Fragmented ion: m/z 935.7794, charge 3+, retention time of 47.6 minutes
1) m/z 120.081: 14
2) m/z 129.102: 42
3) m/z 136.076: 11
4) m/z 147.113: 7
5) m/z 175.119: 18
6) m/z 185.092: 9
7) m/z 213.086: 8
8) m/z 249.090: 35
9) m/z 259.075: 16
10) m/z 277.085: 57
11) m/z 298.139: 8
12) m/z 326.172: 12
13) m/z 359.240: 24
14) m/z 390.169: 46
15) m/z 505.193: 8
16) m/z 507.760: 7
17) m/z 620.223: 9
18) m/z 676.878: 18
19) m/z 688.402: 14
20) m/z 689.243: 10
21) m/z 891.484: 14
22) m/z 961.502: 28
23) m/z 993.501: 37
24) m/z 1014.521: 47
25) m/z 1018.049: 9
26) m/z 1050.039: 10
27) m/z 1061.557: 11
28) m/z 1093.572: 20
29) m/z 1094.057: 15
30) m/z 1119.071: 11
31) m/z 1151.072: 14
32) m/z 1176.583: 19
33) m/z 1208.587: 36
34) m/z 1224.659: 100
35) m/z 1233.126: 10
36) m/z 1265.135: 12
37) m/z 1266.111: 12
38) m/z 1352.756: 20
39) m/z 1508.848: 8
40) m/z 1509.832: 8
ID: M[Oxidation]EIDDSIGM[Oxidation]SGEGVKPLPNDITDALR
Reliability: 0.99
Modifications: oxidation on M1 and oxidation on M9; Elemental formula: C116H193N31O45S2; Calculated monoisotopic mass: 2804.3208 Da; Mass error: -1.6 ppm; Matched intensity: 79%; Bonds covered: 13 of 25; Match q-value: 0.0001; Order taken from the database: M1-E2, G8-E12, G13-V14, P16-L17, P18-D20, I21-D23, A24-L25
Ion assignments:
175.119,y1
359.240,y3
688.402,y6
1014.521,y9
507.760,y9^2
1224.659,y11
1352.756,y12
676.878,y12^2
1508.848,y14
993.501,y19^2
1050.039,y20^2
1151.072,y22^2
1208.587,y23^2
1265.135,y24^2
277.085,b2
390.169,b3
505.193,b4
620.223,b5
961.502,y19-CH4SO^2
1018.049,y20-CH4SO^2
1119.071,y22-CH4SO^2
1176.583,y23-CH4SO^2
1233.126,y24-CH4SO^2
213.086,b2-CH4SO
259.075,b2-H2O
326.172,b3-CH4SO
689.243,b6-H2O
249.090,a2

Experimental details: Sample: Arabidopsis thaliana. The digestion used trypsin. For these measurements the instrument was Orbitrap Exploris 480 and fragmentation was done by HCD.